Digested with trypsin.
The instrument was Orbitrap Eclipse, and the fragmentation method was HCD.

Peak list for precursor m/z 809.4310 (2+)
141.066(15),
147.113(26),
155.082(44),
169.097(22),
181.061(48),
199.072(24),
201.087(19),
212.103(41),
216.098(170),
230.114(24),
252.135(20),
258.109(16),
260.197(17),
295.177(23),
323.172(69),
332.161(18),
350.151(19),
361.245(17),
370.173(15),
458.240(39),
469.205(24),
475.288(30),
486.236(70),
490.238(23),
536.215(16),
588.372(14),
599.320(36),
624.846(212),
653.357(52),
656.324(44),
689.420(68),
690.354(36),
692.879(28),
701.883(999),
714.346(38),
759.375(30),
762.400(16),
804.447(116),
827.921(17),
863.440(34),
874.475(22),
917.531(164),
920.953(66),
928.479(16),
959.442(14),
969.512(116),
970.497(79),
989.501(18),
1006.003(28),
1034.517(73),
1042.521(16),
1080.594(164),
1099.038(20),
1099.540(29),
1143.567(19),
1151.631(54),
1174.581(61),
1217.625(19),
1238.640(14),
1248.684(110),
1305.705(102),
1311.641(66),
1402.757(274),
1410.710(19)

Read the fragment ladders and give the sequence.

In neutral form, the 2+ precursor at m/z 809.4310 has a mass of 1616.847 Da.

y ladder, starting at 19.018 for water plus a proton, read from the C-terminus:
y1 147.113: +128.095 = K
y2 260.197: +113.084 = L/I
y3 361.245: +101.048 = T
y4 475.288: +114.043 = N
y5 588.372: +113.084 = L/I
y6 689.420: +101.048 = T
y7 804.447: +115.027 = D
y8 917.531: +113.084 = L/I
y9 1080.594: +163.063 = Y
y10 1151.631: +71.037 = A
y11 1248.684: +97.053 = P
y12 1305.705: +57.021 = G
y13 1402.757: +97.052 = P
Subtract the last y ion from the whole peptide (MH+): 215.10 = possibly N + T, or Q + S

Take a proton (1.007) as the start and read the b series from the N-terminus:
b2 216.098: +215.091 = possibly N + T, or Q + S
b4 370.173: +154.075 = possibly G + P
b? 1143.567: +773.394 = a gap that this step does not resolve

Putting the steps together: <215.091>PGPAYLDTLNTLK. This is not a full sequence. Read L as L or I.

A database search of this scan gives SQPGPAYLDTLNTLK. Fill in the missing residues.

SQ accounts for the 215.091 gap (calc. 215.091).
Peptide mass: 1616.841 Da (calculated).

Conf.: 0.99
Interpreted peaks: 147.11: y1+, 155.08: int PG, 169.10: int PA, 199.07: b2-NH3+, 216.10: b2+, 252.14: int PGP, 260.20: y2+, 323.17: int PGPA, 332.16: int PAY, 361.25: y3+, 370.17: b4+, 475.29: y4+, 486.24: int PGPAY, 588.37: y5+, 599.32: int PGPAYL, 624.85: y11++, 653.36: y12++, 689.42: y6+, 692.88: y13-H2O++, 701.88: y13++, 804.45: y7+, 917.53: y8+, 1080.59: y9+, 1143.57: b11+, 1151.63: y10+, 1248.68: y11+, 1305.71: y12+, 1402.76: y13+
Apparently also in the isolation window: GTAEGAVDAMLVHGQDAITVSNGGR (3+), giving 230.11: b3+, 490.24: y5+, 690.35: y7+, 874.48: y9+, 989.50: y10+, 1174.58: y12+, 1311.64: y13+, 1410.71: y14+